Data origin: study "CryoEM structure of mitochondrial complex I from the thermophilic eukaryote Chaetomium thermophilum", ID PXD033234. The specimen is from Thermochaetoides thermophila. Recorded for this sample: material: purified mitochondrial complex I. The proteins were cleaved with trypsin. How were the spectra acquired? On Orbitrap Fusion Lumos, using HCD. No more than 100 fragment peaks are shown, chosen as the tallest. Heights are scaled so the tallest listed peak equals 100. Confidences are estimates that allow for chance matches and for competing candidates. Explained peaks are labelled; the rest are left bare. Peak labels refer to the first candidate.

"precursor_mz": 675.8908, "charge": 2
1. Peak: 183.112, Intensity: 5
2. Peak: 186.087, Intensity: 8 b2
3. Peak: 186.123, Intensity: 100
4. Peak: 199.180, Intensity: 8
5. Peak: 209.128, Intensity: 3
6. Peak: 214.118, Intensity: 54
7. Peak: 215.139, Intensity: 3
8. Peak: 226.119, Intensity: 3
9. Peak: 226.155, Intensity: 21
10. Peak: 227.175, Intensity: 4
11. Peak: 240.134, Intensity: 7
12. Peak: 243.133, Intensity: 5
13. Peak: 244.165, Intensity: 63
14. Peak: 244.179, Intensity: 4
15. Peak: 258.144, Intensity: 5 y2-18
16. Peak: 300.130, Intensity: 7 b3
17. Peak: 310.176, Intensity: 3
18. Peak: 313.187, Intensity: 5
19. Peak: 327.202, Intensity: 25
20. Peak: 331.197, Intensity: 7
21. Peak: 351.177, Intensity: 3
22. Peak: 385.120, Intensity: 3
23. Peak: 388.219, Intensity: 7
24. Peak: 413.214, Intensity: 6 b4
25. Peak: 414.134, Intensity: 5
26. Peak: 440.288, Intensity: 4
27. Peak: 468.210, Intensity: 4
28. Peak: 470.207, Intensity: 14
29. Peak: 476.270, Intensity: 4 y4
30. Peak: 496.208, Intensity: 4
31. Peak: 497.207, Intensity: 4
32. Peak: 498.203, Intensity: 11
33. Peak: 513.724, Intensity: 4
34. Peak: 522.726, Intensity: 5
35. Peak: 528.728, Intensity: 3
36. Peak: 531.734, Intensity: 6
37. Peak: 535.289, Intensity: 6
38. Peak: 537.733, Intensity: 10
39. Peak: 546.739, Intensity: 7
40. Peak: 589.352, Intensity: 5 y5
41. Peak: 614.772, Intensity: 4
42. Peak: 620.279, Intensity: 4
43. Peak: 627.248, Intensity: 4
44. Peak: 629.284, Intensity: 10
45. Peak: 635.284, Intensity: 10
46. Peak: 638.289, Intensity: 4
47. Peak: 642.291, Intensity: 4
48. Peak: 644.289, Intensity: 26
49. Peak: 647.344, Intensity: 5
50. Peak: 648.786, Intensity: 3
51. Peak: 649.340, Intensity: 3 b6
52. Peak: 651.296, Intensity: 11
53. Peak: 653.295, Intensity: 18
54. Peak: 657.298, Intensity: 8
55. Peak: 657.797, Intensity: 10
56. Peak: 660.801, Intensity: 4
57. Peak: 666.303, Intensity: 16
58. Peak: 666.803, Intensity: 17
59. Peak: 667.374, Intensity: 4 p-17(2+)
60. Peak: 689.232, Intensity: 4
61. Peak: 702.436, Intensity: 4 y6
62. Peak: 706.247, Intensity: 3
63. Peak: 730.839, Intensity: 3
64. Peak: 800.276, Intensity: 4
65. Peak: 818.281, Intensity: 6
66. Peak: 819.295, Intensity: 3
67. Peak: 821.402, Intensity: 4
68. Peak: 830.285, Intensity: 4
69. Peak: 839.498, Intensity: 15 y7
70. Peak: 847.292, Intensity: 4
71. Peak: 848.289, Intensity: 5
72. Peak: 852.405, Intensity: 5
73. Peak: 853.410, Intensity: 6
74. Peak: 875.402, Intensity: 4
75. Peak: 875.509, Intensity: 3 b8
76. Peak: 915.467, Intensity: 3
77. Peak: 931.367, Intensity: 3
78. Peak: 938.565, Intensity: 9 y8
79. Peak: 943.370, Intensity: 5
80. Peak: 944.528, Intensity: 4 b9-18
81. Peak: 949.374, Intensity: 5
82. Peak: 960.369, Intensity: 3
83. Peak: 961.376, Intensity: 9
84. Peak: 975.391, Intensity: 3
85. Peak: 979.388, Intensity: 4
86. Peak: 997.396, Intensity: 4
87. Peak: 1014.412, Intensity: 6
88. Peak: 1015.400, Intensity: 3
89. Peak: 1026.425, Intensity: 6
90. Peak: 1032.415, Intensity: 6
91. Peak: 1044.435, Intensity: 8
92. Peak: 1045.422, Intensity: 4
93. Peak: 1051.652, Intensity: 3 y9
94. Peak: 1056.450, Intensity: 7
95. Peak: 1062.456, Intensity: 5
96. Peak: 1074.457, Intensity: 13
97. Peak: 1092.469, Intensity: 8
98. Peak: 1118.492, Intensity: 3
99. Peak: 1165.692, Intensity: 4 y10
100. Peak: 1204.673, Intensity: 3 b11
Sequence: NANLVHIISLEK
Posterior probability: 0.90
Modifications: none; Chemical formula: C60H103N17O18; Calculated monoisotopic mass: 1349.7667 Da; Precursor error: +0.3 ppm; Share of listed intensity explained: 10%; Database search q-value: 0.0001; Order not shown by the fragments: N1-A2, S9-E11